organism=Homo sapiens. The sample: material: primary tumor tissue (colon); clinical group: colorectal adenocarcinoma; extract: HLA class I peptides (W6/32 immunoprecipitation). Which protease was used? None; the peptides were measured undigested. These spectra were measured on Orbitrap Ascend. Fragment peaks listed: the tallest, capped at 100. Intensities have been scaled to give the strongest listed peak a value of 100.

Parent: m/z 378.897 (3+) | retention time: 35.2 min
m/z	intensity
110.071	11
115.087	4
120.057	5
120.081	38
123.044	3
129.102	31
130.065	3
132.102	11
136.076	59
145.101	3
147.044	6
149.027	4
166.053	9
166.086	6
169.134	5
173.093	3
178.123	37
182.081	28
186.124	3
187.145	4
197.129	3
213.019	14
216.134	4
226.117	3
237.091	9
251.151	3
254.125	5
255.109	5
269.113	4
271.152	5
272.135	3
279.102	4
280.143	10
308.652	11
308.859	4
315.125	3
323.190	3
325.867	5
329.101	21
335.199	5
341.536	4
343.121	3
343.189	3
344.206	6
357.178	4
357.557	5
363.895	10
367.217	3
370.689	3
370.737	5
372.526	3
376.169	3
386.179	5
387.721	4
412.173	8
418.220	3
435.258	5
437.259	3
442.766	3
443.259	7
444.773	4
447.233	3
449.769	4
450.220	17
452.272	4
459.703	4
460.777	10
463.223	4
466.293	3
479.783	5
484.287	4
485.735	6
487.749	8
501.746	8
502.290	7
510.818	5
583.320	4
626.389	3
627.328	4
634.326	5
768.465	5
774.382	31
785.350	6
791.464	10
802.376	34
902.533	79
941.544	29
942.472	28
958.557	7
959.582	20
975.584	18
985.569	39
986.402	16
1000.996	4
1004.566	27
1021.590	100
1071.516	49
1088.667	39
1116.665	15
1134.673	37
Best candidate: NRFLRSKTL, very strong
Modifications: none
Calculated mass: 1133.6669 Da
Bond coverage: 7 of 8
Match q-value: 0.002
From protein: Alpha-N-acetylgalactosaminide alpha-2,6-sialyltransferase 1 (ST6GALNAC1, Q9NSC7)
Position in protein: 501-509
Protein's organism: Homo sapiens
Order not fixed by the main ion series: L4-R5
Peaks accounted for: 132.102: y1 | 510.818: y8^2 | 271.152: b2 | 418.220: b3 | 344.206: b5^2 | 387.721: b6^2 | 902.533: b7 | 502.290: b8^2 | 254.125: b2-17 | 335.199: b5-18^2 | 442.766: b7-18^2 | 443.259: b7-17^2 | 985.569: b8-18 | 1134.673: precursor | 120.081: imm. F